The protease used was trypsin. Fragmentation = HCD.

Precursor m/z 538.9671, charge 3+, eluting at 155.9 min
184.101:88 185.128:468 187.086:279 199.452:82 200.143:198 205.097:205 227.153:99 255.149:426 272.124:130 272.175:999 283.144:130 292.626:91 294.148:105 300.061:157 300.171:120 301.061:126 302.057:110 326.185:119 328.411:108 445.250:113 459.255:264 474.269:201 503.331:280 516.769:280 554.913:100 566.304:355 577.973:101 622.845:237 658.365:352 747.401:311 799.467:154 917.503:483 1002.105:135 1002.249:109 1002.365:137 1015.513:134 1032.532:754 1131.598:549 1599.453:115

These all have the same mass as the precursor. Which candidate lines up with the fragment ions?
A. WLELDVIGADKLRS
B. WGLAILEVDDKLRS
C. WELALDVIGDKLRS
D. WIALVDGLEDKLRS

Selected: D, WIALVDGLEDKLRS. Matched b and y ions per candidate: 3 for A, 1 for B, 1 for C and 11 for D.

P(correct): 99%
Labelled peaks:
503.33 → y4
747.40 → y6 +ED
917.50 → y8 +GL
459.26 → y8++
1032.53 → y9 +D
516.77 → y9++
1131.60 → y10 +V
566.30 → y10++
622.85 → y11++ +L
658.37 → y12++ +A
300.17 → b2 +WI
1015.51 → y9-NH3
272.18 → a2
185.13 → internal IA
272.12 → internal VDG